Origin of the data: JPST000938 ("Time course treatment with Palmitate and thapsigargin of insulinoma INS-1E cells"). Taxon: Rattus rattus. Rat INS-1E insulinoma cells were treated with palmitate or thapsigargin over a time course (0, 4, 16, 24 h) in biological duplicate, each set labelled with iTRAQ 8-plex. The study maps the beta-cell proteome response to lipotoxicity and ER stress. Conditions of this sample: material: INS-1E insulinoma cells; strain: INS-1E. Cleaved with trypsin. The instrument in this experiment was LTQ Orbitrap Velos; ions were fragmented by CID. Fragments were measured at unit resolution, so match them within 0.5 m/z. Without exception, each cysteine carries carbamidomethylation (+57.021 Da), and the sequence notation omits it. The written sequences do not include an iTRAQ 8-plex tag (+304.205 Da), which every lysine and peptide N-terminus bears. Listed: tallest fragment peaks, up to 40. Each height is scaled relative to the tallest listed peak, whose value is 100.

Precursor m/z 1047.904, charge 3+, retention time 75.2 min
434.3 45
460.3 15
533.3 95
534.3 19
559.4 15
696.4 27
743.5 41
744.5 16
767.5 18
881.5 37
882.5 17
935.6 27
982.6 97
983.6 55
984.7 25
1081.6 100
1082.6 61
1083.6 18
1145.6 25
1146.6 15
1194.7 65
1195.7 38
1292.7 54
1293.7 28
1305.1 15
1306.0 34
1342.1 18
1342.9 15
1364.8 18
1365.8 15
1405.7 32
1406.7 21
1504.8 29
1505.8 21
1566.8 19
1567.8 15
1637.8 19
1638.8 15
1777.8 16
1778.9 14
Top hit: EVPISNGSGFIVASDGLIVTNAHVVADR
Confidence: 0.90
Modified residues: only the fixed ones; Elemental formula: C131[13C]7H225N38[15N]O44; Intensity explained: 91%; Cleavages seen: 17 of 27; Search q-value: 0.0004; Precursor neutral mass: 3140.690 Da
Explained peaks: y10 (1081.6) | y9 (982.6) | b2 (533.3) | y11 (1194.7) | y10+i (1082.6) | y9+i (983.6) | b10 (1292.7) | b1 (434.3) | b4 (743.5) | y11+i (1195.7) | y8 (881.5) | b11 (1405.7) | b12 (1504.8) | b10+i (1293.7) | y6 (696.4) | b9 (1145.6) | b12+i (1505.8) | b11+i (1406.7) | y15 (1566.8) | b2+i (534.3) | y16 (1637.8) | b24^2 (1342.1) | y7 (767.5) | y13 (1364.8) | y8+i (882.5) | b4+i (744.5) | b15 (1777.8) | y26^2 (1305.1) | y4 (460.3) | y16+i (1638.8) | y13+i (1365.8) | y15+i (1567.8) | b9+i (1146.6) | y5 (559.4) | b15+i (1778.9)